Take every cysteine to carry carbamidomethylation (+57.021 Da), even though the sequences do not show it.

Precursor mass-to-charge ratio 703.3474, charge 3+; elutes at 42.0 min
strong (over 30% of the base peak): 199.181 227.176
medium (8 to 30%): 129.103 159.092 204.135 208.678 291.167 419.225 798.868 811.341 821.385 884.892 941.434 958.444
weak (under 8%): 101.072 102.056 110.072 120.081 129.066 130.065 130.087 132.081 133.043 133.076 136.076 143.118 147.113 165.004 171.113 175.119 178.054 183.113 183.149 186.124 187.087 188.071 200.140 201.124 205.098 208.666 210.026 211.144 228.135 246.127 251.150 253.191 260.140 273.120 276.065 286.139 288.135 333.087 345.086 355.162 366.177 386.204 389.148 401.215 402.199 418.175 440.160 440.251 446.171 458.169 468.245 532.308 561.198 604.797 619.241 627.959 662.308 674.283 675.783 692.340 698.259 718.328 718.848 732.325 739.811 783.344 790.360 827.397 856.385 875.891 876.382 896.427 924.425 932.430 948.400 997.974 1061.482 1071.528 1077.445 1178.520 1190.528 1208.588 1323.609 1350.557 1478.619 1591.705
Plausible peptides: {"IIIGDCLDHLHECIQSGK": "99%"}
Formula: C89H146N26O29S2
Monoisotopic mass: 2107.0190 Da
Precursor mass error: +0.6 ppm
Bond coverage: 17 of 17
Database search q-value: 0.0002
Peak annotations: {"101.072": "Imm-Q", "102.056": "Imm-E", "110.072": "Imm-H", "129.103": "y1-H2O+", "130.087": "y1-NH3+", "133.043": "Imm-C(cam)", "143.118": "internal IG-CO", "147.113": "y1+", "171.113": "internal IG", "186.124": "y2-H2O+", "199.181": "a2+", "204.135": "y2+", "227.176": "b2+", "251.150": "internal HL", "273.120": "internal QSG", "276.065": "internal DC", "286.139": "internal IGD", "291.167": "y3+", "333.087": "internal GDC", "366.177": "internal LDH", "386.204": "internal IQSG", "389.148": "internal DCL", "401.215": "y4-H2O+", "402.199": "y4-NH3+", "419.225": "y4+", "446.171": "internal IGDC", "532.308": "y5+", "604.797": "y10++", "627.959": "y16+++", "662.308": "y11++", "692.340": "y6+", "718.848": "y12++", "790.360": "y13-NH3++", "798.868": "y13++", "821.385": "y7+", "856.385": "y14++", "875.891": "y15-H2O++", "876.382": "y15-NH3++", "884.892": "y15++", "932.430": "y16-H2O++", "941.434": "y16++", "958.444": "y8+", "997.974": "y17++", "1071.528": "y9+", "1208.588": "y10+", "1323.609": "y11+"}

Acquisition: The sample was taken from Macrostomum lignano. Recorded for this sample: strain: DV1; material: tail tissue; extract: deglycosylated. Cleavage enzyme: trypsin. Note that the data were acquired on Q Exactive with HCD fragmentation.